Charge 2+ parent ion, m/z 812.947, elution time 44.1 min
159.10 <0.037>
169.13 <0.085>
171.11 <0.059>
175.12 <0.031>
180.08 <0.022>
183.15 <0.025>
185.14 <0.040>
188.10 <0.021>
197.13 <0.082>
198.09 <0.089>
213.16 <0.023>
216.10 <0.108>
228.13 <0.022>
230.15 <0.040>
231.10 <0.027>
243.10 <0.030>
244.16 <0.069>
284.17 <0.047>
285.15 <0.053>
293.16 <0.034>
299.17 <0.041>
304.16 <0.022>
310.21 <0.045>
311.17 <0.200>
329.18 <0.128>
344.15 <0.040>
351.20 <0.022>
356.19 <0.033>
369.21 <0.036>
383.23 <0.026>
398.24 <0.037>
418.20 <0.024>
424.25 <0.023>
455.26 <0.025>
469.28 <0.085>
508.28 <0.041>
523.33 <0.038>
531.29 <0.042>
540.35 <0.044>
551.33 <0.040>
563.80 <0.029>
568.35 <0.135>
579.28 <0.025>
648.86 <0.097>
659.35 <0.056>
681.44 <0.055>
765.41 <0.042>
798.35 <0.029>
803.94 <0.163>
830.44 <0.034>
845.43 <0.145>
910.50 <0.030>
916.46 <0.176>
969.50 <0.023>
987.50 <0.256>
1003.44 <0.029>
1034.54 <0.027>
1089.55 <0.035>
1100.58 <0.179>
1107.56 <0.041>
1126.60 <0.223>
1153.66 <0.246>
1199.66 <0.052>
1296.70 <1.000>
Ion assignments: y1 +R (175.12); y2 +E (304.16); y3 +N (418.20); y5 +QL (659.35); y6 +W (845.43); y7 +A (916.46); y8 +A (987.50); y9 +I (1100.58); y10 +V (1199.66); y11 +P (1296.70); y11 2+ (648.86); b2 +QS (216.10); b3 +I (329.18); y8-H2O (969.50); b2-H2O (198.09); b3-H2O (311.17); b5-NH3 (508.28); a2 (188.10); precursor-H2O 2+ (803.94); internal-PV-CO (169.13); internal-PV (197.13); internal-VI (213.16); internal-LN (228.13); internal-IPV (310.21); internal-QLN (356.19)
Best candidate: QSIPVIAAWQLNER 99%
Mods: none
Chemical formula: C73H117N21O21
Theoretical neutral mass: 1623.8733 Da
Cleavages seen: 11 of 13
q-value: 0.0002
Protein match: 2,3-bisphosphoglycerate-dependent phosphoglycerate mutase 2 (gpmA2, F4I8M8)
Position in protein: 177-190
Stretches of unproven order: Q1-S2, Q10-L11

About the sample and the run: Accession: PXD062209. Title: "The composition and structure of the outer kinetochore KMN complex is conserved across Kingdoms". This sample is of Arabidopsis thaliana origin. Experimental condition: material: cell suspension culture; extract: GSrhino affinity purification, on-bead digest. Proteins were proteolysed with trypsin. The data come from Q Exactive.